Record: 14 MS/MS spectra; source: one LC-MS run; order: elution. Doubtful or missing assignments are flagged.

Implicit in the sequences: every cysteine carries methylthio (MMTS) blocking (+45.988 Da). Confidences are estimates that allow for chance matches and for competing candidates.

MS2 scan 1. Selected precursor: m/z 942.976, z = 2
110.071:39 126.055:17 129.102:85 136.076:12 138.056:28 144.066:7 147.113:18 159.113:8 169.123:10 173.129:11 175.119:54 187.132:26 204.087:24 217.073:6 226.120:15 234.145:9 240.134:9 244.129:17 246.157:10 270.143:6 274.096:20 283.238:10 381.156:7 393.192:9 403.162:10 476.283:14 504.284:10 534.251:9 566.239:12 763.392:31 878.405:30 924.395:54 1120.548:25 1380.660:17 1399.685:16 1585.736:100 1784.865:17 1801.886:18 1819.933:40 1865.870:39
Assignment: IDKFM(+15.99)LELDGTENKSK picked at isotope +1
Reliability: 90%
Modifications: oxidation on M5
Chemical formula: C81H134N20O29S
Calculated monoisotopic mass: 1882.9346 Da
Bond coverage: 6 of 15
Fragment assignments:
* 129.102 = y1-H2O
* 147.113 = y1
* 234.145 = y2
* 476.283 = y4
* 504.284 = b4
* 763.392 = y7
* 1120.548 = y10
* 1380.660 = y12

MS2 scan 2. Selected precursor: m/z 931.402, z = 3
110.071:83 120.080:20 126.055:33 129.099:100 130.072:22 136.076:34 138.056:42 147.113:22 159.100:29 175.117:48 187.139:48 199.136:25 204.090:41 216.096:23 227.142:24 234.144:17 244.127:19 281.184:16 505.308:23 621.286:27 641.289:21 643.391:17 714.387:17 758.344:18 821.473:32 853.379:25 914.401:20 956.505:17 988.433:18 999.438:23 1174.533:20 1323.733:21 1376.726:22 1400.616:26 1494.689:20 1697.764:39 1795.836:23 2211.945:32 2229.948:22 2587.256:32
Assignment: YKHDSIWSHSCPEWTEHSQGDSK picked at isotope +2
Reliability: 90%
Modifications: only the fixed ones
Chemical formula: C120H168N34O40S2
Calculated monoisotopic mass: 2789.1598 Da
Bond coverage: 7 of 22
Fragment assignments:
* 110.071 = H immonium
* 136.076 = Y immonium
* 147.113 = y1
* 234.144 = y2
* 621.286 = y6
* 758.344 = y7
* 988.433 = y9
* 1174.533 = y10
* 1400.616 = y12

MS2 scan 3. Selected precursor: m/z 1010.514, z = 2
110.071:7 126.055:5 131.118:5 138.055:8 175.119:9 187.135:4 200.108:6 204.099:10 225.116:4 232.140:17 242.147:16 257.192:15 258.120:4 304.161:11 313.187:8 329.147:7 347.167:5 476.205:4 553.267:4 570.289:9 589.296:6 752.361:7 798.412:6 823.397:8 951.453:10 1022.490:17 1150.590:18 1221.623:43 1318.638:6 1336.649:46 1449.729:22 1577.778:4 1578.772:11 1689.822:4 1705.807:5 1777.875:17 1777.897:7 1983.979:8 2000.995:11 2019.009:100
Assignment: LQAQELN(+0.98)AKAQAYLEDGR picked at isotope +1
Reliability: 90%
Modifications: deamidation on N7
Chemical formula: C86H139N25O31
Calculated monoisotopic mass: 2018.0069 Da
Bond coverage: 16 of 17
Fragment assignments:
* 175.119 = y1
* 232.140 = y2
* 242.147 = b2
* 313.187 = b3
* 329.147 = int AQE
* 347.167 = y3
* 476.205 = y4
* 553.267 = b5-NH3
* 570.289 = b5
* 589.296 = y5
* 752.361 = y6
* 823.397 = y7
* 951.453 = y8
* 1022.490 = y9
* 1150.590 = y10
* 1221.623 = y11
* 1318.638 = y12-H2O
* 1336.649 = y12
* 1449.729 = y13
* 1578.772 = y14
* 1689.822 = y15-NH3
* 1777.875 = y16
* 2019.009 = p

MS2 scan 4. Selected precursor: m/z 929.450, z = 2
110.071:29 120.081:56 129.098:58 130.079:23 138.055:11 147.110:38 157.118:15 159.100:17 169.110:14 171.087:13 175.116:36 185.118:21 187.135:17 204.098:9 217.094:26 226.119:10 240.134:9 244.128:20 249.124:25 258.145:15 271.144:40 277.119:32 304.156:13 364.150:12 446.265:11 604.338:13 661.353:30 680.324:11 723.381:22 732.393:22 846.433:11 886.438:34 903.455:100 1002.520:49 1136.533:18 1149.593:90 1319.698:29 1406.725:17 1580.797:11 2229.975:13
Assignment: FESSSGIFVGNAGGTGLEK picked at isotope +1
Reliability: 99%
Modifications: none
Chemical formula: C81H125N21O29
Calculated monoisotopic mass: 1855.8952 Da
Bond coverage: 12 of 18
Protein: Collagen alpha-1(XV) chain-like isoform X1 (COL15A1, A0AAD8GG56)
Fragment assignments:
* 120.081 = F immonium
* 249.124 = a2
* 258.145 = y2-H2O
* 277.119 = b2
* 364.150 = b3
* 446.265 = y4
* 604.338 = y6
* 661.353 = y7
* 732.393 = y8
* 846.433 = y9
* 886.438 = y10-NH3
* 903.455 = y10
* 1002.520 = y11
* 1149.593 = y12
* 1319.698 = y14
* 1406.725 = y15
* 1580.797 = y17

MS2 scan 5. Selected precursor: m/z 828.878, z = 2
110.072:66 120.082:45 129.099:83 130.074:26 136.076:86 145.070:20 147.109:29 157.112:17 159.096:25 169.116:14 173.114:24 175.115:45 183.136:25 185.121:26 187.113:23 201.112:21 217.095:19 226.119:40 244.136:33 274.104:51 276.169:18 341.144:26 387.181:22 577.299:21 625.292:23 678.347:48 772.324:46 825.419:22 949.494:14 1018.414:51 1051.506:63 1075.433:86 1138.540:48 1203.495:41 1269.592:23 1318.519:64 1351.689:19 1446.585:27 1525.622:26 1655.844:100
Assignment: SGELMSPEFPSSYPK picked at isotope +1
Reliability: 90%
Modifications: none
Chemical formula: C74H110N16O25S
Calculated monoisotopic mass: 1654.7549 Da
Bond coverage: 6 of 14
Protein: Mannan-binding lectin serine protease 2-like (MASP2, A0AAD8D1V6)
Fragment assignments:
* 120.082 = F immonium
* 136.076 = Y immonium
* 274.104 = b3
* 387.181 = b4
* 678.347 = y6
* 825.419 = y7
* 1051.506 = y9
* 1138.540 = y10
* 1269.592 = y11

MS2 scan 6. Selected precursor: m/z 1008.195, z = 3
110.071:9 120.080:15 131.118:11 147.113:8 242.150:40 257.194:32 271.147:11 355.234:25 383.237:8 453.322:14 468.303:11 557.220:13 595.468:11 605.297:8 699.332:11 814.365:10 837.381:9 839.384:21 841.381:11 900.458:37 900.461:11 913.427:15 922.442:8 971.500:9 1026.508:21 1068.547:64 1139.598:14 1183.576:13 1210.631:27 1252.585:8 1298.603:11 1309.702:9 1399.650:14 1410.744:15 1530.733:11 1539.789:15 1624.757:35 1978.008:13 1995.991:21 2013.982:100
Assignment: LQLLLNEKPLSFPQTDDPAPEYQHVK picked at isotope +2
Reliability: 70%
Lower-ranked matches: LQLLLN(+0.98)EKPLSFPQTDDPAPEYQHVK picked at isotope +1, probability 20%
Deamidation and a 13C precursor both add about 1 Da.
Protein: Multiple inositol polyphosphate phosphatase 1 (EOD39_1060, A0A444UHL4)
Fragment assignments for the first candidate:
* 110.071 = H immonium
* 120.080 = F immonium
* 147.113 = y1
* 242.150 = b2
* 355.234 = b3
* 383.237 = y3
* 557.220 = int PQTDD
* 900.458 = y7
* 971.500 = y8
* 1068.547 = y9
* 1183.576 = y10
* 1298.603 = y11
* 1399.650 = y12
* 1624.757 = y14

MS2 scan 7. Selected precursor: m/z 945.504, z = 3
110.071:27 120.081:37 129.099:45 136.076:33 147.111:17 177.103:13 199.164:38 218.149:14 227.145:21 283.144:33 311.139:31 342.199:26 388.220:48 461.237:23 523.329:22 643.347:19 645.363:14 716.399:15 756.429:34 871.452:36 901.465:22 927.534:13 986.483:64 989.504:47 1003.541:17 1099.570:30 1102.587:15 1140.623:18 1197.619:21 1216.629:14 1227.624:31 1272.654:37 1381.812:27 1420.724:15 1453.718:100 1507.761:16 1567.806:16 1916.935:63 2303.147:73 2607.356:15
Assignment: ILDLSNNKLEKLPEGALN(+0.98)DLPELER
Reliability: 90%
Modifications: deamidation on N18
Chemical formula: C124H208N32O43
Calculated monoisotopic mass: 2833.5073 Da
Bond coverage: 9 of 24
Fragment assignments:
* 342.199 = b3
* 643.347 = y5
* 756.429 = y6
* 871.452 = y7
* 986.483 = y8
* 1099.570 = y9
* 1140.623 = b10
* 1227.624 = y11
* 1381.812 = b12
* 1453.718 = y13

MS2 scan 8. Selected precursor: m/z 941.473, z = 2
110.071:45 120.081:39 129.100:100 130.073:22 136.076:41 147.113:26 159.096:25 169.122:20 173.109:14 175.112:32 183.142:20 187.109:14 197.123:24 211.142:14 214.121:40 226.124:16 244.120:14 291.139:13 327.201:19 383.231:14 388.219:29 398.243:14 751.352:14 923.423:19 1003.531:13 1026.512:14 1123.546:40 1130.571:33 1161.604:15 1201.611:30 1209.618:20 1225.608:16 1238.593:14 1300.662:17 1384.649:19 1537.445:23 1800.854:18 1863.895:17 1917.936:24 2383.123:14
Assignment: VNIAVFNPQFGASYPEK picked at isotope +1
Reliability: 75%
Lower-ranked matches: VNIAVFN(+0.98)PQFGASYPEK, probability 5%
Deamidation and a 13C precursor both add about 1 Da.
Fragment assignments for the first candidate:
* 120.081 = F immonium
* 136.076 = Y immonium
* 147.113 = y1
* 214.121 = b2
* 327.201 = b3
* 398.243 = b4
* 751.352 = y7
* 1123.546 = y10
* 1384.649 = y12

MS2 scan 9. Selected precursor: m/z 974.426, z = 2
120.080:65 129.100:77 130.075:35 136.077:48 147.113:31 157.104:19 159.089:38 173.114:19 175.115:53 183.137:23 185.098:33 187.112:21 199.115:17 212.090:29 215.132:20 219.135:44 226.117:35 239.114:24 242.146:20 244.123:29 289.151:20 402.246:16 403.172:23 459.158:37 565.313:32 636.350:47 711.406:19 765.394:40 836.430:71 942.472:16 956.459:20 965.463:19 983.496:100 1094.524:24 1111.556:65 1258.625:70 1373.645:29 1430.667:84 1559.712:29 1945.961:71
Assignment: SAN(+0.98)NEGDFQFAEAYLNR picked at isotope +1
Reliability: 45%
Lower-ranked matches: SANN(+0.98)EGDFQFAEAYLNR picked at isotope +1, probability 30%; SAN(+0.98)N(+0.98)EGDFQFAEAYLNR, probability 15%
Deamidation and a 13C precursor both add about 1 Da.
Protein: Collagenase 3-like (MMP13, A0AAD8DIU0)
Fragment assignments for the first candidate:
* 120.080 = F immonium
* 136.077 = Y immonium
* 402.246 = y3
* 565.313 = y4
* 636.350 = y5
* 765.394 = y6
* 836.430 = y7
* 983.496 = y8
* 1094.524 = y9-NH3
* 1111.556 = y9
* 1258.625 = y10
* 1373.645 = y11
* 1430.667 = y12
* 1559.712 = y13

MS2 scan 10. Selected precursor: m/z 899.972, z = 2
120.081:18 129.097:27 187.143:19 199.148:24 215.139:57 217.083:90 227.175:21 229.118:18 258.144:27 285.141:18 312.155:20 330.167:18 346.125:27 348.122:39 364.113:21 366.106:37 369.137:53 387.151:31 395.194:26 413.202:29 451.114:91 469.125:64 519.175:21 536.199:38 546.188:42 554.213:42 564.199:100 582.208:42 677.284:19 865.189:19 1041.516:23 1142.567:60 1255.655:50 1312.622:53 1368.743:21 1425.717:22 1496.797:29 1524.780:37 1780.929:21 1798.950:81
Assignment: ELSTLLTSTTQDLVQK and a sodium ion in place of a proton (+21.982 Da), position not fixed by the fragments
Reliability: 90%
Protein: Type-4 ice-structuring protein LS-12 (EOD39_21253, A0A444UT93)
Fragment assignments:
* 215.139 = a2
* 258.144 = y2-NH3
* 312.155 = b3-H2O
* 330.167 = b3
* 413.202 = b4-H2O
* 1041.516 = y9
* 1142.567 = y10
* 1255.655 = y11
* 1312.622 = b12
* 1368.743 = y12
* 1425.717 = b13
* 1524.780 = b14
* 1798.950 = p

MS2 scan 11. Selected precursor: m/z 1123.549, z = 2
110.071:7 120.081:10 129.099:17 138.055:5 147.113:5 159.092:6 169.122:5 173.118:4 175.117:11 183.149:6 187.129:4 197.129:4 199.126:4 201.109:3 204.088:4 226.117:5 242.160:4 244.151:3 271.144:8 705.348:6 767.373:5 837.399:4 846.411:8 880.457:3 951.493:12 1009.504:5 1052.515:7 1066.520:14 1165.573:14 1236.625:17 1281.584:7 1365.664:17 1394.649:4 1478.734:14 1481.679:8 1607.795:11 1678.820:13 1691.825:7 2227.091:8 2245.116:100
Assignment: KFYQAELEAVDFVTASEAAR picked at isotope +1
Reliability: 90%
Modifications: none
Chemical formula: C101H153N25O33
Calculated monoisotopic mass: 2244.1063 Da
Bond coverage: 10 of 19
Fragment assignments:
* 120.081 = F immonium
* 175.117 = y1
* 705.348 = y7
* 767.373 = b6
* 880.457 = b7
* 951.493 = y9
* 1009.504 = b8
* 1066.520 = y10
* 1165.573 = y11
* 1236.625 = y12
* 1365.664 = y13
* 1478.734 = y14
* 1607.795 = y15
* 1678.820 = y16
* 2245.116 = p

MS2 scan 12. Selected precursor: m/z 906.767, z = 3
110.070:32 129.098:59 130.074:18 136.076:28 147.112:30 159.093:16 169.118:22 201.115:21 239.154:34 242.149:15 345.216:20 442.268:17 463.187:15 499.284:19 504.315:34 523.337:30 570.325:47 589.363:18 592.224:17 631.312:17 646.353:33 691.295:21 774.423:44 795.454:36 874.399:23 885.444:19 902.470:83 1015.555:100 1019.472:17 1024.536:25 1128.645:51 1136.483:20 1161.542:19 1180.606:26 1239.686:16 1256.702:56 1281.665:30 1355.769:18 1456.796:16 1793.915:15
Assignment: ATPN(+0.98)GFTLDQCIQTGVDNPGHPFIK picked at isotope +1
Reliability: 45%
Lower-ranked matches: ATPNGFTLDQCIQTGVDNPGHPFIK picked at isotope +2, probability 40%
Deamidation and a 13C precursor both add about 1 Da.
Fragment assignments for the first candidate:
* 110.070 = H immonium
* 147.112 = y1
* 242.149 = a3
* 504.315 = y4
* 795.454 = y7
* 1024.536 = y9
* 1180.606 = y11
* 1281.665 = y12

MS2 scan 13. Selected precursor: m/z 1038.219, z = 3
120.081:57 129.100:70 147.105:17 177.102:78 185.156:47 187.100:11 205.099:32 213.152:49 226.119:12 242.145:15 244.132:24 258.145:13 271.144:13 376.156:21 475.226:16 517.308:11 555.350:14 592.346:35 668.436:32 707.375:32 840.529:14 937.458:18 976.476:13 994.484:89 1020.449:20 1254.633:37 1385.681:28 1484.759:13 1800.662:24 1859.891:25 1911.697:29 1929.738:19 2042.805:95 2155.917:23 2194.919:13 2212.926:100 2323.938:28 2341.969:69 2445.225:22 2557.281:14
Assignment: IVVDRIAALDGKPYDVMFIGTEN(+0.98)GFLQK picked at isotope +2
Reliability: 35%
Fragment assignments:
* 120.081 = F immonium
* 258.145 = y2-NH3
* 592.346 = y5
* 707.375 = y6
* 937.458 = y8
* 976.476 = y9-H2O
* 994.484 = y9
* 1254.633 = y11
* 1385.681 = y12
* 1484.759 = y13
* 1859.891 = y16

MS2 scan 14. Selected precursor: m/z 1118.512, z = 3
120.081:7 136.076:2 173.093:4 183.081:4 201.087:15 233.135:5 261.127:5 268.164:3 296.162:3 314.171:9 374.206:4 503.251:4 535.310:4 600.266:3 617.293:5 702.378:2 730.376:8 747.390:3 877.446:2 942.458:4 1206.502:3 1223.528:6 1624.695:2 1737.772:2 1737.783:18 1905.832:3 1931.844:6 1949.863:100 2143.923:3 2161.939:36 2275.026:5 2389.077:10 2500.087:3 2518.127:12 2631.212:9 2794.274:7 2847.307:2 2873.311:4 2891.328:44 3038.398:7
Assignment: EAIFPYLENIPDPDINWTPCTEPDRFGR picked at isotope +2
Reliability: 99%
Modifications: only the fixed ones
Chemical formula: C151H219N37O46S2
Calculated monoisotopic mass: 3350.5376 Da
Bond coverage: 15 of 27
Protein: Pantetheinase (EOD39_10749, A0A662YUQ4)
Fragment assignments:
* 120.081 = F immonium
* 136.076 = Y immonium
* 173.093 = a2
* 201.087 = b2
* 296.162 = b3-H2O
* 314.171 = b3
* 374.206 = int PYL
* 503.251 = int PYLE
* 535.310 = y4
* 617.293 = int PYLEN
* 730.376 = int PYLENI
* 747.390 = y6
* 1206.502 = y10-NH3
* 1223.528 = y10
* 1624.695 = y13
* 1737.783 = y14
* 1931.844 = y16-H2O
* 1949.863 = y16
* 2143.923 = y18-H2O
* 2161.939 = y18
* 2275.026 = y19
* 2389.077 = y20
* 2500.087 = y21-H2O
* 2518.127 = y21
* 2631.212 = y22
* 2794.274 = y23
* 2873.311 = y24-H2O
* 2891.328 = y24
* 3038.398 = y25

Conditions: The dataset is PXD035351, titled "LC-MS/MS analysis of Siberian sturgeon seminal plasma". The sample is from Acipenser baerii. Conditions of this sample: material: seminal plasma; treatment: LH-RH injection. The proteins were cleaved with trypsin. Instrument used: Orbitrap Exploris 480.